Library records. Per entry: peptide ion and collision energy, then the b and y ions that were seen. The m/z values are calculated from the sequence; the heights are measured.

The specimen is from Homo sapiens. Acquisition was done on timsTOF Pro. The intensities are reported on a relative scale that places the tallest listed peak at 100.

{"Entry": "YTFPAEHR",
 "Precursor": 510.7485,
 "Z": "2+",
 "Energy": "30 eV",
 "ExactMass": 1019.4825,
 "data": [[265.1183,60,"b2"],[312.1779,57,"y2"],[441.2205,11,"y3"],[512.2576,70,"y4"],[580.2766,39,"b5"],[609.3104,100,"y5"],[756.3787,94,"y6"],[846.3781,33,"b7"],[857.4265,90,"y7"]]}

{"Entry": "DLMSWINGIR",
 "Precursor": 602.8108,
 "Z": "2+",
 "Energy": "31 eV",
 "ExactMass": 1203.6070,
 "data": [[345.2245,81,"y3"],[459.2674,65,"y4"],[572.3515,77,"y5"],[758.4308,45,"y6"],[845.4628,69,"y7"],[917.4186,93,"b8"],[976.5033,36,"y8"],[1089.5874,100,"y9"]]}

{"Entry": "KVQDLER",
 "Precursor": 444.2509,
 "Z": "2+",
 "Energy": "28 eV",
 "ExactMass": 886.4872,
 "data": [[228.1707,43,"b2"],[417.2456,30,"y3"],[471.2562,62,"b4"],[532.2725,83,"y4"],[660.3311,100,"y5"],[713.3828,57,"b6"],[759.3995,93,"y6"]]}

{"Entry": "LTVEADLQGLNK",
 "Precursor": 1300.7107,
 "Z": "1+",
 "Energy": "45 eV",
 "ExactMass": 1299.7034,
 "data": [[559.3198,100,"y5"],[672.4039,99,"y6"],[787.4308,78,"y7"],[927.4782,59,"b9"],[1040.5623,71,"b10"]]}

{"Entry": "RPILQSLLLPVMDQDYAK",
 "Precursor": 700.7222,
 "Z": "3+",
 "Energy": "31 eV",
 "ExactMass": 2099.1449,
 "data": [[461.2976,57,"b8++"],[517.8397,79,"b9++"],[533.7473,74,"y9++"],[695.4199,100,"b6"],[739.3257,38,"y6"],[808.5040,27,"b7"],[870.3662,46,"y7"],[921.5880,63,"b8"],[1034.6721,30,"b9"],[1066.4874,62,"y9"],[1179.5714,29,"y10"]]}